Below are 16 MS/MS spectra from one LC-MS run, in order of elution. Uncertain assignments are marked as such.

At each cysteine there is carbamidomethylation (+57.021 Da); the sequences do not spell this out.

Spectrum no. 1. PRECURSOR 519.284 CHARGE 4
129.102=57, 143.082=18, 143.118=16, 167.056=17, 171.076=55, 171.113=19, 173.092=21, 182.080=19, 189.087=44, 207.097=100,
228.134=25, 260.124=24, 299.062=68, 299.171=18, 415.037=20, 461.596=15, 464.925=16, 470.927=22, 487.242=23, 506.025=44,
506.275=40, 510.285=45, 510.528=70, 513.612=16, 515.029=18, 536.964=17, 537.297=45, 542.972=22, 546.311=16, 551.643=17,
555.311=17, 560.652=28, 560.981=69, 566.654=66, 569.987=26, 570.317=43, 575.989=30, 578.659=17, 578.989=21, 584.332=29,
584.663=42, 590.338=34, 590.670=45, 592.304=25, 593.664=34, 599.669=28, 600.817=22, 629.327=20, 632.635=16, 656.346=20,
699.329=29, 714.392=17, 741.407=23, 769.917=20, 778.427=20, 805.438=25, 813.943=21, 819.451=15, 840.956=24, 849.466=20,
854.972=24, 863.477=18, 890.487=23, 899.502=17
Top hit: QAHHAKKEAAQKVGAVAAATS (90%)
Calculated mass: 2073.1079 Da
Cleavages seen: 7 of 20
Protein: Polyadenylate-binding protein 4 (PABPC4, Q13310)
Precursor neutral mass: 2073.107 Da
Order not shown by the fragments: Q1-A9, A10-Q11, K12-V13, G14-A15, V16-A17, T20-S21
Identified fragments: y2 = 207.097, y12^2 = 537.297, y2-H2O = 189.087, b17^3 = 575.989, b18^3 = 599.669, int(VGA) = 228.134, b11-NH3^2 = 592.304, b17-NH3^2 = 854.972, y3-H2O = 260.124, b18-NH3^2 = 890.487, b11^2 = 600.817, b15^2 = 778.427, b15-NH3^2 = 769.917, b12-NH3^2 = 656.346, y8-H2O = 629.327, precursor-NH3^4 = 515.029, int(GAVA) = 299.171, b17^2 = 863.477, b13^2 = 714.392, b16-NH3^2 = 819.451

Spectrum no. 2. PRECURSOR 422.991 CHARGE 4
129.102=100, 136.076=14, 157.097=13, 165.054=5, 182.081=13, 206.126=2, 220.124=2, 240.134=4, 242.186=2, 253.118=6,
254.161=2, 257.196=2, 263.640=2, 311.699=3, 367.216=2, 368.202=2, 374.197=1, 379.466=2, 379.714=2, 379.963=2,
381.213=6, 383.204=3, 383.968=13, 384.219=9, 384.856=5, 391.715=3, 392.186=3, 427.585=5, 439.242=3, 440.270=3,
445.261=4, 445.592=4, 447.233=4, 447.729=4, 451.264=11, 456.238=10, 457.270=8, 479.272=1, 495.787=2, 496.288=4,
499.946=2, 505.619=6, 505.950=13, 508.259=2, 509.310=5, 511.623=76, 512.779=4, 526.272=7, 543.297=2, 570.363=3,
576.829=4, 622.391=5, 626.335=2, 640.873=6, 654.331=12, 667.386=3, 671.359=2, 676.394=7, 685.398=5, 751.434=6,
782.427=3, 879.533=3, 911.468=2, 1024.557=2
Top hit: GVPRNASQKEIKKAY (99%)
Calculated mass: 1687.9370 Da
Cleavages seen: 9 of 14
Protein: DnaJ homolog subfamily A member 3, mitochondrial (DNAJA3, Q96EY1)
Precursor neutral mass: 1687.935 Da
Order not shown by the fragments: G1-V2, R4-Q8
Identified fragments: a2 = 129.102, y13^3 = 511.623, Imm-Y = 136.076, b2 = 157.097, y1 = 182.081, y13^4 = 383.968, int(PRNASQ) = 654.331, y13^4 iso1 = 384.219, int(PRNAS) = 526.272, y3 = 381.213, y2 = 253.118, y6 = 751.434, y5 = 622.391, y4 = 509.310, y5^2 = 311.699, y7^2 = 440.270, int(PRNA) = 439.242, y7 = 879.533, y6-H2O^2 = 367.216, int(KK) = 257.196, int(PR) = 254.161, y8-NH3^2 = 495.787, int(PRN) = 368.202, int(IK) = 242.186, y12^3 = 479.272

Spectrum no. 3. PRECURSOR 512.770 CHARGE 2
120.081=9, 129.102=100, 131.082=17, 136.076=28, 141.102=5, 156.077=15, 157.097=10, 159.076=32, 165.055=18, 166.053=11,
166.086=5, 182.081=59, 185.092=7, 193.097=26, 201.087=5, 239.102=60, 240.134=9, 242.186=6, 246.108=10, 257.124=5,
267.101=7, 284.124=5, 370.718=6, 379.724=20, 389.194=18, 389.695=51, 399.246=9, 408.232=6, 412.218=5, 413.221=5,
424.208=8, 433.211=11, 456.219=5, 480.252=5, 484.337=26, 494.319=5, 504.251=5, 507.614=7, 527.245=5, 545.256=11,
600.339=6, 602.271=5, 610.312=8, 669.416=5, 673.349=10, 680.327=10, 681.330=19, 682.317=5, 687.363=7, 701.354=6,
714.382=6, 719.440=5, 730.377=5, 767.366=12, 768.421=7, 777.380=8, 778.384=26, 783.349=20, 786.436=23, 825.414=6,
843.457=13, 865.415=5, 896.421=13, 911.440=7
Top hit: LKKDDSVGY (95%)
Calculated mass: 1023.5237 Da
Cleavages seen: 6 of 8
Protein: ER membrane protein complex subunit 1 (EMC1, Q8N766)
Precursor neutral mass: 1023.525 Da
Order not shown by the fragments: K3-D5
Identified fragments: y2 = 239.102, y1 = 182.081, Imm-Y = 136.076, b7 = 786.436, y7 = 783.349, b8 = 843.457, b6 = 687.363, y8 = 911.440, b7-H2O = 768.421, b2 = 242.186, b5 = 600.339, b8-H2O^2 = 413.221, precursor-NH3^2 = 504.251, y8^2 = 456.219

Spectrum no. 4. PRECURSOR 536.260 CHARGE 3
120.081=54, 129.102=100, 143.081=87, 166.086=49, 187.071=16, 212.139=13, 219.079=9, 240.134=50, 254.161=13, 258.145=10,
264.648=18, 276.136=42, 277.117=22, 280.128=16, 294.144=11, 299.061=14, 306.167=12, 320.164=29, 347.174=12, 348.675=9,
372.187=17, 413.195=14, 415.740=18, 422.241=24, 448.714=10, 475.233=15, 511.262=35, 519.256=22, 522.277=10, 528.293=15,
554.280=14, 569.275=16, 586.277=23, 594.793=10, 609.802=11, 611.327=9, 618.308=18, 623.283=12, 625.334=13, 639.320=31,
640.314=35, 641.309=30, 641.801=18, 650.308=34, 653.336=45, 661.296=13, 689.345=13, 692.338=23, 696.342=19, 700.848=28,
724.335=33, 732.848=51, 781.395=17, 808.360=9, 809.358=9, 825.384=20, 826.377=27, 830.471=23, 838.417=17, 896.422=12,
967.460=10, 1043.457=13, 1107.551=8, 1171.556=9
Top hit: AAPRAGEQGEAM(ox)KQF (99%)
Calculated mass: 1605.7569 Da
Cleavages seen: 10 of 14
Protein: Protein PRRC2B (PRRC2B, Q5JSZ5)
Precursor neutral mass: 1605.758 Da
Order not shown by the fragments: R4-E7
Identified fragments: b2 = 143.081, Imm-F = 120.081, y13^2 = 732.848, b3 = 240.134, y1 = 166.086, b7 = 653.336, y2-H2O = 276.136, y5 = 640.314, int(PRAGE) = 511.262, y13-NH3^2 = 724.335, int(PRAGEQ) = 639.320, y13-CH4SO^2 = 700.848, y7 = 826.377, y3 = 422.241, y2-NH3 = 277.117, b8 = 781.395, b9 = 838.417, int(GE) = 187.071, y4 = 569.275, b10-H2O^2 = 475.233, a3 = 212.139, int(PR) = 254.161, y5-NH3 = 623.283, int(AM(ox)K) = 347.174, y2 = 294.144, b10 = 967.460, y7-H2O iso1 = 809.358, y7-H2O = 808.360, int(AM(ox)) = 219.079

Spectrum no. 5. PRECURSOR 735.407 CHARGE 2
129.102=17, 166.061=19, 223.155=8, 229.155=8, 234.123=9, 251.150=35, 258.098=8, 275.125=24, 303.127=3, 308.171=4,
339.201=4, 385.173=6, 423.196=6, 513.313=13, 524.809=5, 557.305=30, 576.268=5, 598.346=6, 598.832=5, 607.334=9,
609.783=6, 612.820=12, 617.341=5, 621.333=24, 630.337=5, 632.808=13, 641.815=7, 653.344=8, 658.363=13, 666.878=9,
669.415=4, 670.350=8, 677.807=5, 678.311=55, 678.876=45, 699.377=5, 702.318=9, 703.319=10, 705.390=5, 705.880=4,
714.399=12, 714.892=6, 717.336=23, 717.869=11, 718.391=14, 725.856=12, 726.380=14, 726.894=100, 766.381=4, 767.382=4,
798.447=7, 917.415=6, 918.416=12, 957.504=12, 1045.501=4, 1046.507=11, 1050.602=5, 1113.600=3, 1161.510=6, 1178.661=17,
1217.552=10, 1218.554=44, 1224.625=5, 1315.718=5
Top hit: HHQLRVGERQPL (99%)
Calculated mass: 1468.8011 Da
Cleavages seen: 7 of 11
Precursor neutral mass: 1468.799 Da
Order not shown by the fragments: Q3-R5, G7-E8, P11-L12
Identified fragments: precursor-NH3^2 = 726.894, b9^2 = 557.305, b10^2 = 621.333, b2 = 275.125, y10-NH3 = 1178.661, y4 = 513.313, y11-NH3^2 = 658.363, b8 = 957.504, b10-NH3^2 = 612.820, y11^2 = 666.878, y2 = 229.155, y7 = 798.447, b3-H2O = 385.173, y10^2 = 598.346, y6 = 699.377, y9-NH3 = 1050.602, y11-NH3 = 1315.718, b10-NH3 = 1224.625, y3-H2O = 339.201, b9 = 1113.600

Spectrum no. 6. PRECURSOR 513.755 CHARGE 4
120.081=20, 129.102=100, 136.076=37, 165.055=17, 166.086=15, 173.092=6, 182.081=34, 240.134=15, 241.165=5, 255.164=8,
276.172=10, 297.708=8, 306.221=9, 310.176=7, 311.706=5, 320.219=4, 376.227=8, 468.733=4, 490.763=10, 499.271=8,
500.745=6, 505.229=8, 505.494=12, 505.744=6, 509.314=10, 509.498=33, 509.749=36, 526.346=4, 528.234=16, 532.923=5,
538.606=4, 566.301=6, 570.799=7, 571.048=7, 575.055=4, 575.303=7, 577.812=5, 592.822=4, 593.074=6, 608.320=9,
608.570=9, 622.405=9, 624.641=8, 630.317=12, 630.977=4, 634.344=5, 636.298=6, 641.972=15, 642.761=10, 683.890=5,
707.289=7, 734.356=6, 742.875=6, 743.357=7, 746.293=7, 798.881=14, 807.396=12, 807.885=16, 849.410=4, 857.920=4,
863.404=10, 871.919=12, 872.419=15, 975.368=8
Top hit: KARVALENDDRSEEEKY (99%)
Calculated mass: 2050.9920 Da
Cleavages seen: 8 of 16
Protein: Ataxin-2 (ATXN2, Q99700)
Precursor neutral mass: 2050.991 Da
Order not shown by the fragments: A2-A5, E7-D9, D10-E13
Identified fragments: Imm-Y = 136.076, precursor-NH3^4 iso1 = 509.749, y1 = 182.081, precursor-NH3^4 = 509.498, y8^2 = 528.234, b15^2 iso1 = 872.419, y16^3 = 641.972, b14-NH3^2 = 798.881, b15^2 = 871.919, b14^2 = 807.396, b9-NH3^2 = 490.763, b5-NH3 = 509.314, b15-NH3^2 = 863.404, b6-NH3 = 622.405, b9^2 = 499.271, b5-NH3^2 = 255.164, b7-NH3^2 = 376.227, y2 = 310.176, y11^2 = 707.289, b13^2 = 742.875, b13-NH3^2 = 734.356, b6-NH3^2 = 311.706, b14^3 = 538.606, b5 = 526.346, b6^2 = 320.219

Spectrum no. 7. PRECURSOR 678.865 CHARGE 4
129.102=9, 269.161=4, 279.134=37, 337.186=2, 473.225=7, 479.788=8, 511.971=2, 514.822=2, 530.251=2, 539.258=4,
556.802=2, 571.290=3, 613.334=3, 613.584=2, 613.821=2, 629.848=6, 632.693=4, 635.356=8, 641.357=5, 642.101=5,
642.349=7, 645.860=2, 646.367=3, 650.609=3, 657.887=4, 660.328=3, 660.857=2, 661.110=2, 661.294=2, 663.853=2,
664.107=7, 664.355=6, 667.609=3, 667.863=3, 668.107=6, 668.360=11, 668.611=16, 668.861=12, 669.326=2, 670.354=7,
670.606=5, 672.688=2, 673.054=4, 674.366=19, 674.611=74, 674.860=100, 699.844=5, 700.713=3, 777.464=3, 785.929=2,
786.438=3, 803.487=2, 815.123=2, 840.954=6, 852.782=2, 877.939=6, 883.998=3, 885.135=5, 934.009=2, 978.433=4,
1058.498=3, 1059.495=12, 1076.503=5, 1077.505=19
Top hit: RSLQERNQEQEKVERRRQVPF (90%)
Calculated mass: 2711.4328 Da
Cleavages seen: 5 of 20
Precursor neutral mass: 2711.431 Da
Order not shown by the fragments: S2-E9, Q10-E11, K12-E14, R17-F21
Identified fragments: precursor-NH3^4 iso1 = 674.860, precursor-NH3^4 = 674.611, precursor-H2O^4 = 674.366, y7^2 = 479.788, b14^2 = 877.939, b11^2 = 699.844, y10^2 = 657.887, b9^2 = 571.290, y5 = 646.367, y12^2 = 786.438, y20^3 = 852.782

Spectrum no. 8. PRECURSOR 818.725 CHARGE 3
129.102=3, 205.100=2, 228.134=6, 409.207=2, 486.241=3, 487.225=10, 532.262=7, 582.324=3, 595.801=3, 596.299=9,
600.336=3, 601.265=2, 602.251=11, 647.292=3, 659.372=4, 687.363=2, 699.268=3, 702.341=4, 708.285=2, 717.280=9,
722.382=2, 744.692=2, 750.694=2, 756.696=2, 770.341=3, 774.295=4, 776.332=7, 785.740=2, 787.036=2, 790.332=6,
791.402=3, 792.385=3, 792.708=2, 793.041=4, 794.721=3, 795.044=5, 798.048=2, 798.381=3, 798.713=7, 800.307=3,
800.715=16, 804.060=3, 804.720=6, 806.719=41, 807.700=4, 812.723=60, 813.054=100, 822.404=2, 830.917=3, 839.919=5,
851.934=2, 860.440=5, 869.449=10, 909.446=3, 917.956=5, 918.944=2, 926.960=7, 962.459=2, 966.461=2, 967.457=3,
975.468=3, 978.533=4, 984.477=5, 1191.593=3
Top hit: RNTDDDRPPRRIADEDRGNW (90%)
Calculated mass: 2453.1544 Da
Cleavages seen: 8 of 19
Protein: Eukaryotic translation initiation factor 3 subunit A (EIF3A, Q14152)
Precursor neutral mass: 2453.153 Da
Order not shown by the fragments: R1-D4, P8-D14, R17-N19
Identified fragments: precursor-NH3^3 = 813.054, precursor-H2O^3 = 812.723, b5 = 602.251, y14^2 = 869.449, b4 = 487.225, b6 = 717.280, y6 = 776.332, y15^2 = 926.960, y4 = 532.262, y14-H2O^2 = 860.440, y15-H2O^2 = 917.956, b14^2 = 839.919, y16^2 = 984.477, y16-H2O^2 = 975.468, y5 = 647.292, b14-H2O^2 = 830.917, b6-H2O = 699.268, y13^2 = 791.402, y1 = 205.100

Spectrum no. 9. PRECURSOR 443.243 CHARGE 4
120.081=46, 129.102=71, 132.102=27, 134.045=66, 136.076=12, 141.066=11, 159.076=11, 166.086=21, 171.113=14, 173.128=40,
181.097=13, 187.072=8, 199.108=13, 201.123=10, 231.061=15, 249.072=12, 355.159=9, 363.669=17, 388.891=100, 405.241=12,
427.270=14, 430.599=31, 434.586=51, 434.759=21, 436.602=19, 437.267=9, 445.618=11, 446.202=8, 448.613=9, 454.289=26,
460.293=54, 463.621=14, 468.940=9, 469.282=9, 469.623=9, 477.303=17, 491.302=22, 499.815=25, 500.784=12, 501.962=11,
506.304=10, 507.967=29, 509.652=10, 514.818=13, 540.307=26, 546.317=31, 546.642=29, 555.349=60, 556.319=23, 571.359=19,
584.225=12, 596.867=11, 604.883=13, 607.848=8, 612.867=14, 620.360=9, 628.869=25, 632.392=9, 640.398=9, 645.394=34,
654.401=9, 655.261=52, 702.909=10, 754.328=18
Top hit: GQIRRGVTIKPTVDDD (90%)
Calculated mass: 1768.9432 Da
Cleavages seen: 7 of 15
Precursor neutral mass: 1768.943 Da
Order not shown by the fragments: G1-T8, P11-T12
Identified fragments: y1 = 134.045, b10^2 = 555.349, b12-H2O^2 = 645.394, b14^3 = 507.967, b9^2 = 491.302, b8^2 = 434.759, b12^3 = 436.602, y2-H2O = 231.061, y2 = 249.072, b13^3 = 469.623, b12^2 = 654.401, b4-H2O = 437.267

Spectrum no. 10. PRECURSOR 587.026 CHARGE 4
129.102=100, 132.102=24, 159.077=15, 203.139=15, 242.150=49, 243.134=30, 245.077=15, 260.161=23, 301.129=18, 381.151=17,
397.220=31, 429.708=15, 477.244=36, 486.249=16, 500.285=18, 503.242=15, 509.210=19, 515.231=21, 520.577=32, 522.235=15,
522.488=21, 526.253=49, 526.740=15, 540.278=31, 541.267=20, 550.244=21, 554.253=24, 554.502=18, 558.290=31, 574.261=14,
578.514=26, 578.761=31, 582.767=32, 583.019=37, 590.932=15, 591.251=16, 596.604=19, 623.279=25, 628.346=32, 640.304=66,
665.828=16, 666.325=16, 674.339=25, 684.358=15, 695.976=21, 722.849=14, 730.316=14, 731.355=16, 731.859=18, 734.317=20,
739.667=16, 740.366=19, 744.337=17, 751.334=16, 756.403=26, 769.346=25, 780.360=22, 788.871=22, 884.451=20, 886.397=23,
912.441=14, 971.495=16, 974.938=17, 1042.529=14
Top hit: KADKDYHFKVDNDENEHQL (99%)
Calculated mass: 2344.0720 Da
Cleavages seen: 11 of 18
Protein: Nucleophosmin (NPM1, P06748)
Precursor neutral mass: 2344.075 Da
Order not shown by the fragments: A2-D5, Y6-H7, K9-D11, N15-E16
Identified fragments: y5 = 640.304, y2-H2O = 242.150, precursor-NH3^4 iso1 = 583.019, precursor-NH3^4 = 582.767, b5 = 558.290, y3 = 397.220, b5-H2O = 540.278, y2-NH3 = 243.134, b11^2 = 674.339, y6 = 769.346, y5-NH3 = 623.279, y1 = 132.102, y2 = 260.161, b13^2 = 788.871, b13-NH3^2 = 780.360, b17^3 = 695.976, b5-NH3 = 541.267, y14^3 = 596.604, int(NEHQ) = 509.210, int(YH) = 301.129, b12^2 iso1 = 731.859, b16^2 = 974.938, y12^2 = 744.337, int(NEH) = 381.151, y6-H2O = 751.334, b11-NH3^2 iso1 = 666.325, y18^3 = 739.667, b12^2 = 731.355, b11-NH3^2 = 665.828, int(DE) = 245.077, b8^2 = 503.242, b7^2 = 429.708, b12-NH3^2 = 722.849

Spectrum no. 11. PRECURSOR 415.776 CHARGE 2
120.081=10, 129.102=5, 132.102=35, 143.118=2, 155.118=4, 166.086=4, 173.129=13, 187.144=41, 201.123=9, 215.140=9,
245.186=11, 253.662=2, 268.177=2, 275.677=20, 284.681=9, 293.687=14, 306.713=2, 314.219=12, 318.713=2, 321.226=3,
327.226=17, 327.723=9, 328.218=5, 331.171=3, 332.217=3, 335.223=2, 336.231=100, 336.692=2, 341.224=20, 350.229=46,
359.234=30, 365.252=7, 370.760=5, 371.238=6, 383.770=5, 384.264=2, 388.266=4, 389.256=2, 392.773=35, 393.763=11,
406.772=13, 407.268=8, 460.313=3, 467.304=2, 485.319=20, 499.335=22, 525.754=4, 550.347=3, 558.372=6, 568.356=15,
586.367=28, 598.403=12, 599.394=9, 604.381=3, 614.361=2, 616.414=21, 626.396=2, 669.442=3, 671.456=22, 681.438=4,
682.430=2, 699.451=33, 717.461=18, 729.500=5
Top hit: TLRKSLL (95%)
Calculated mass: 829.5385 Da
Cleavages seen: 6 of 6
Precursor neutral mass: 829.537 Da
Order not shown by the fragments: none
Identified fragments: b6^2 = 350.229, a2 = 187.144, y1 = 132.102, b6 = 699.451, b5 = 586.367, b4 = 499.335, a6 = 671.456, y5 = 616.414, b6-H2O^2 = 341.224, int(LRKS) = 485.319, b5-H2O = 568.356, b5^2 = 293.687, int(SL-CO) = 173.129, precursor-H2O^2 = 406.772, y5-H2O = 598.403, y2 = 245.186, int(SL) = 201.123, b2 = 215.140, b5-H2O^2 = 284.681, precursor-NH3^2 = 407.268, y6^2 = 365.252, b3 = 371.238, a5 = 558.372, y6 = 729.500, b6-H2O = 681.438, y3 = 332.217, y4 = 460.313, b6-NH3 = 682.430

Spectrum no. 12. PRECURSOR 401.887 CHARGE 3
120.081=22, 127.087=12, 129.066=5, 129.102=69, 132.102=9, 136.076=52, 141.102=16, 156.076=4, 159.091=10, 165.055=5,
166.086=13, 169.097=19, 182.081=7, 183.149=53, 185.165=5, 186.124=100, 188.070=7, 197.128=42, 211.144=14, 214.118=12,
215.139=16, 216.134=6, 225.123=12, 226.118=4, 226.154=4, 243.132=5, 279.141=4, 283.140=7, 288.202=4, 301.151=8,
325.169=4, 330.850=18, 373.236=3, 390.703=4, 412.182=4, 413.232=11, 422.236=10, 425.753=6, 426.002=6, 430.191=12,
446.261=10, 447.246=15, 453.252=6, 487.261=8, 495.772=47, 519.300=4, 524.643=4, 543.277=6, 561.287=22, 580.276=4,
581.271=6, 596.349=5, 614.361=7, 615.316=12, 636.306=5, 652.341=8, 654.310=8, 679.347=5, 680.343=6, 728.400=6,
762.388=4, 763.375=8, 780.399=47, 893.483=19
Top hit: NVPIQDRSKF (98%)
Calculated mass: 1202.6408 Da
Cleavages seen: 5 of 9
Protein: Large ribosomal subunit protein mL50 (MRPL50, Q8N5N7)
Precursor neutral mass: 1202.639 Da
Order not shown by the fragments: N1-V2, D6-K9
Identified fragments: a2 = 186.124, y6 = 780.399, y8^2 = 495.772, Imm-F = 120.081, y7 = 893.483, y8^3 = 330.850, y7^2 = 447.246, y1 = 166.086, b2 = 214.118, y6-NH3 = 763.375, y8-NH3^2 = 487.261, y5 = 652.341, y6^2 = 390.703, y4-H2O = 519.300, y6-H2O = 762.388

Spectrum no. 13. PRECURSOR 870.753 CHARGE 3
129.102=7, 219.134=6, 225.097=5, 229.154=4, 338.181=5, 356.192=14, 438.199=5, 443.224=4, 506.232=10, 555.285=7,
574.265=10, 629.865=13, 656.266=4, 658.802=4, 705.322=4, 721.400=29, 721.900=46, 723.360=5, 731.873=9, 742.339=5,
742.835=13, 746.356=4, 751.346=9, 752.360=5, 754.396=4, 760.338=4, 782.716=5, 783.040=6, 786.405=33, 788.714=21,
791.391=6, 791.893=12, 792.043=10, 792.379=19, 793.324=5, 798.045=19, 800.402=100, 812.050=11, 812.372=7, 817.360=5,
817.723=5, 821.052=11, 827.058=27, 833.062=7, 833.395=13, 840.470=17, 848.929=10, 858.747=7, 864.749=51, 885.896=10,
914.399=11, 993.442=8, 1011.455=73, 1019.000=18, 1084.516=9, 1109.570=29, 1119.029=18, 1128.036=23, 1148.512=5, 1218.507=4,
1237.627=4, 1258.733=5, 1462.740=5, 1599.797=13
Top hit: RLQGQKEPGDQGPAHPPGADMSHSL (99%)
Calculated mass: 2609.2405 Da
Cleavages seen: 11 of 24
Protein: Small ribosomal subunit protein uS2m (MRPS2, Q9Y399)
Precursor neutral mass: 2609.237 Da
Order not shown by the fragments: R1-E7, P8-D10, P13-A14, P17-D20, S24-L25
Identified fragments: b15^2 = 800.402, y10 = 1011.455, precursor-H2O^3 = 864.749, b10 = 1109.570, b22^2 = 1128.036, b22-H2O^2 = 1119.029, b20^2 = 1019.000, b7 = 840.470, y3 = 356.192, y15-NH3^2 = 742.835, b15 = 1599.797, b15-NH3^2 = 791.893, y9 = 914.399, y18^2 = 885.896, b16^2 = 848.929, y5 = 574.265, y10^2 = 506.232, b14^2 = 731.873, b21^2 = 1084.516, y15^2 = 751.346, y10-H2O = 993.442, b10^2 = 555.285, b15-H2O^2 = 791.391, y2 = 219.134, int(SH) = 225.097, b14 = 1462.740, y15-H2O^2 = 742.339, y3-H2O = 338.181, b14-NH3^2 = 723.360, y11 = 1148.512, int(PPGAD) = 438.199, y4 = 443.224, y13^2 = 658.802, b11 = 1237.627

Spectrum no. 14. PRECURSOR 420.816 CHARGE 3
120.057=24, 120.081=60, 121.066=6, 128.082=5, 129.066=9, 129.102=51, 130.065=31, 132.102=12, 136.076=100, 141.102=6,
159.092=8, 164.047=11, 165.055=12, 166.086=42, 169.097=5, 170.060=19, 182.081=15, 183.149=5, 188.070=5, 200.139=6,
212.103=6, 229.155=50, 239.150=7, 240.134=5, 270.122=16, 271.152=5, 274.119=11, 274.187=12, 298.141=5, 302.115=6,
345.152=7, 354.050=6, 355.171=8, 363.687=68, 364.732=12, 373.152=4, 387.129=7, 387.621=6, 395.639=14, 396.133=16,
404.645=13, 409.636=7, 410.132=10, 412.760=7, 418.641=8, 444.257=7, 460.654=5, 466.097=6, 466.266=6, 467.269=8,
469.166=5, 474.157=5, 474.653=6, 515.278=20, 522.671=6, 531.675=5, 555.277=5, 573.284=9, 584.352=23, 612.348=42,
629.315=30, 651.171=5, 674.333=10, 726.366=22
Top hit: no confident match
Precursor neutral mass: 1259.426 Da

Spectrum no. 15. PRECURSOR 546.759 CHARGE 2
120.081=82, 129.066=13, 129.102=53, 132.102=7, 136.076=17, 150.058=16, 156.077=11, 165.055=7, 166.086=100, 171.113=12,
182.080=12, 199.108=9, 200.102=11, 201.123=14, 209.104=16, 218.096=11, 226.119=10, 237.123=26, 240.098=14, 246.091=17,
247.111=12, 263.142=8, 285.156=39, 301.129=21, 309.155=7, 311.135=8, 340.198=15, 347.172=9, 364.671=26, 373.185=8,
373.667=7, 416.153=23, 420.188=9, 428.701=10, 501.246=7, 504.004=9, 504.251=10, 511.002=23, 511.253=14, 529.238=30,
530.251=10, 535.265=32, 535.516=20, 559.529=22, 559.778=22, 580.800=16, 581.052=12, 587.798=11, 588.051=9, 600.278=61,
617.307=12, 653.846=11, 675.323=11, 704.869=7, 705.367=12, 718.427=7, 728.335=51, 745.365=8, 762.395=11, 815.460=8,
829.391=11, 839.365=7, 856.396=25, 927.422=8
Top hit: YHDIAQQAF (98%)
Calculated mass: 1091.5036 Da
Cleavages seen: 7 of 8
Protein: Eukaryotic translation initiation factor 3 subunit A (EIF3A, Q14152)
Precursor neutral mass: 1091.503 Da
Order not shown by the fragments: Y1-H2
Identified fragments: y1 = 166.086, Imm-F = 120.081, b5 = 600.278, b6 = 728.335, b4 = 529.238, y2 = 237.123, b6^2 = 364.671, b7 = 856.396, b3 = 416.153, b2 = 301.129, Imm-Y = 136.076, int(AQ) = 200.102, b7^2 = 428.701, y3-H2O = 347.172, b7-NH3^2 = 420.188, b8 = 927.422, a4 = 501.246, b7-NH3 = 839.365

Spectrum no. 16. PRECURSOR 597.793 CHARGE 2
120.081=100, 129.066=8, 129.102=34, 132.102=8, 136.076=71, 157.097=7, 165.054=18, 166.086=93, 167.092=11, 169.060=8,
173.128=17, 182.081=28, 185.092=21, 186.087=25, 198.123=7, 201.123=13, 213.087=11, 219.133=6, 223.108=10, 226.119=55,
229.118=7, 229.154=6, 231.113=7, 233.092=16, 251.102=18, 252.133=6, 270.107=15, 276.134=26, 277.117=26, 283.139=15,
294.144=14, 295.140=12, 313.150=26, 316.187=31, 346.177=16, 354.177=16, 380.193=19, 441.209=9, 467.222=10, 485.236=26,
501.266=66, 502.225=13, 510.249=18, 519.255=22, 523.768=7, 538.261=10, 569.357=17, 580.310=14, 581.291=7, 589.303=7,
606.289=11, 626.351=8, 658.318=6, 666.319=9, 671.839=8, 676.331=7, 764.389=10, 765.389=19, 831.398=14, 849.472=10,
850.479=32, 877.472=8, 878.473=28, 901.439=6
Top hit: YSLPQSPQQF (95%)
Calculated mass: 1193.5717 Da
Cleavages seen: 6 of 9
Protein: Aspartate--tRNA ligase, mitochondrial (DARS2, Q6PI48)
Precursor neutral mass: 1193.571 Da
Order not shown by the fragments: Y1-S2, P4-Q5, P7-Q8
Identified fragments: Imm-F = 120.081, y1 = 166.086, Imm-Y = 136.076, y2-H2O = 276.134, y2-NH3 = 277.117, int(PQS) = 313.150, y4 = 519.255, b2 = 251.102, int(PQQ) = 354.177, b2-H2O = 233.092, b3-H2O = 346.177, y2 = 294.144, y7 = 831.398, y4-NH3 = 502.225, int(PQS-H2O) = 295.140, y5 = 606.289, y1 iso1 = 167.092, int(PQSPQ) = 538.261, a2 = 223.108, int(QSPQ) = 441.209, int(PQSPQQ) = 666.319, b6 = 676.331, b5 = 589.303, b6-H2O = 658.318, b8 = 901.439

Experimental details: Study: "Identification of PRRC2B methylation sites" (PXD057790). Sample species: Homo sapiens. Sample conditions: strain: HEK 293T; extract: chymotrypsin digest. Protein cleavage by chymotrypsin. Instrument used: Q Exactive. Fragmentation used: HCD.